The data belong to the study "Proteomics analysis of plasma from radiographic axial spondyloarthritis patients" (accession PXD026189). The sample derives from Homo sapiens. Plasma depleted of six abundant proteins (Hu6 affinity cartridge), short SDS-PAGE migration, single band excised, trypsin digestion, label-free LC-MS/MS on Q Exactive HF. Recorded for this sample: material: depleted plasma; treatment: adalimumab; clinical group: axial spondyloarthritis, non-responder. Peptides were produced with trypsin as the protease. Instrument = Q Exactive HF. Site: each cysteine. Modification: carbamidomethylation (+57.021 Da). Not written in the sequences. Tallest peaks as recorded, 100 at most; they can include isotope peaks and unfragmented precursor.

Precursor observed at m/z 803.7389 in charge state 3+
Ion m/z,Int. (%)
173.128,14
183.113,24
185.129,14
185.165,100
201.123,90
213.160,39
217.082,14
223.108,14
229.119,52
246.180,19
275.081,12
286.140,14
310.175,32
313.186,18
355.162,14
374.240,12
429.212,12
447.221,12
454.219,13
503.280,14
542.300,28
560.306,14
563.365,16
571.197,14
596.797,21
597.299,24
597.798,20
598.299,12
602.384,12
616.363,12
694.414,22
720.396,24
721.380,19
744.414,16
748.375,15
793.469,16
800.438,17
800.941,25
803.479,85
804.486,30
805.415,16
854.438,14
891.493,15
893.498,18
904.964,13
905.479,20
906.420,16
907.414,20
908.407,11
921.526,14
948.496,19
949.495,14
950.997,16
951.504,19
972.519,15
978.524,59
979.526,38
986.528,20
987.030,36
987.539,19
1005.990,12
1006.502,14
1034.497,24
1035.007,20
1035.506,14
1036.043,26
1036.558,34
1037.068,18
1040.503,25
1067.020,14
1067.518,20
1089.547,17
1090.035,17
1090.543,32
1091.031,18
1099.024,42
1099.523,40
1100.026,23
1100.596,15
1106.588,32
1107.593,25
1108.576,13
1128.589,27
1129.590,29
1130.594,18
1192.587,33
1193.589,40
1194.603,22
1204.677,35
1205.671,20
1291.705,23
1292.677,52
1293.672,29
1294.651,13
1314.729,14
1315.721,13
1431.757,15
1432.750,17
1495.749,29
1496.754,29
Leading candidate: IVEGSDAEIGM(ox)SPWQVMLFRK (99%)
Formula: C107H169N27O32S2; Error: +3.3 ppm; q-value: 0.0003; Protein: Prothrombin (F2, P00734); Residues: 364-384; Organism: Homo sapiens; Precursor neutral mass: 2408.195 Da
Fragment ions:
185.165  a_2
1099.024  y_19²⁺
1099.523  y_19²⁺ isotope
213.160  b_2
1204.677  y_9
1090.543  y_19-H2O²⁺ isotope
1496.754  y_12 isotope
1495.749  y_12
1034.497  y_18²⁺
1100.026  y_19²⁺ 2nd isotope
1291.705  y_10
694.414  y_5
1067.518  y_19-CH4SO²⁺ isotope
1035.007  y_18²⁺ isotope
1205.671  y_9 isotope
1090.035  y_19-H2O²⁺
1432.750  y_12-CH4SO isotope
793.469  y_6
563.365  y_4
748.375  y_12²⁺
1431.757  y_12-CH4SO
921.526  y_7
1035.506  y_18²⁺ 2nd isotope
1067.020  y_19-CH4SO²⁺
286.140  VEG internal
904.964  y_15²⁺
1005.990  y_17²⁺